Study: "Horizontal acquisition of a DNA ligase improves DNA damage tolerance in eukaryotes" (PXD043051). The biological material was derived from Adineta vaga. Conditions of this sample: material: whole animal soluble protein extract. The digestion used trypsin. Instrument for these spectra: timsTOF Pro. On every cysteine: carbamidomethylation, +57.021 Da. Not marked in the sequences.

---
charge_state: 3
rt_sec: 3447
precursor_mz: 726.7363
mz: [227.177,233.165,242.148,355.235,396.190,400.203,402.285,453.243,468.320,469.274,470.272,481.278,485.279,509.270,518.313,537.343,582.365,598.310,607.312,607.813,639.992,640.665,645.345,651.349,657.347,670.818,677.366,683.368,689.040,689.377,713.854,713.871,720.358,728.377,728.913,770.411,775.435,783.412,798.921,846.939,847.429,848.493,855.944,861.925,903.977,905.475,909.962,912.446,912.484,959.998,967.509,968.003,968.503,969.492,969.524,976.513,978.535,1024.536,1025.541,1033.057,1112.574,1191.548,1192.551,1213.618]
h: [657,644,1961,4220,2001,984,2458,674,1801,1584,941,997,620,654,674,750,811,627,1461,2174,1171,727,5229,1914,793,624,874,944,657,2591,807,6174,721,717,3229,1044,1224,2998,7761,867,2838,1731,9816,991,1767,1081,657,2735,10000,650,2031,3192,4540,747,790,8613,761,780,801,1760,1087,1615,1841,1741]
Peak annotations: y3 +VRK at 402.285, y6 +HED at 783.412, y7 +E at 912.446, y8 +L at 1025.541, y9 +S at 1112.574, y10 +T at 1213.618, y10²⁺ at 607.312, y12²⁺ +NV at 713.871, y13²⁺ +I at 770.411, y14²⁺ +G at 798.921, y15²⁺ +N at 855.944, y16²⁺ +I at 912.484, y17²⁺ +Q at 976.513, y17³⁺ at 651.349, y18²⁺ +L at 1033.057, y18³⁺ at 689.040, b2 +IL at 227.177, b3 +Q at 355.235, b4 +I at 468.320, b5 +N at 582.365, y10-H2O²⁺ at 598.310, y15-H2O²⁺ at 846.939, y15-NH3²⁺ at 847.429, y16-NH3²⁺ at 903.977, y17-H2O²⁺ at 967.509, y17-NH3²⁺ at 968.003, y18-NH3²⁺ at 1024.536, b8-H2O at 848.493, int. LQ at 242.148, y10²⁺ isotope at 607.813, y17-NH3²⁺ isotope at 968.503
Interpretation: ILQINGINVTSLEHEDVRK
Confidence: 0.99
Modified residues: none
Molecular formula: C94H160N28O31
Calculated monoisotopic mass: 2177.1804 Da
Precursor mass error: +3.0 ppm
Share of listed intensity explained: 70%
Bonds covered: 13 of 18
Precursor neutral mass: 2177.187 Da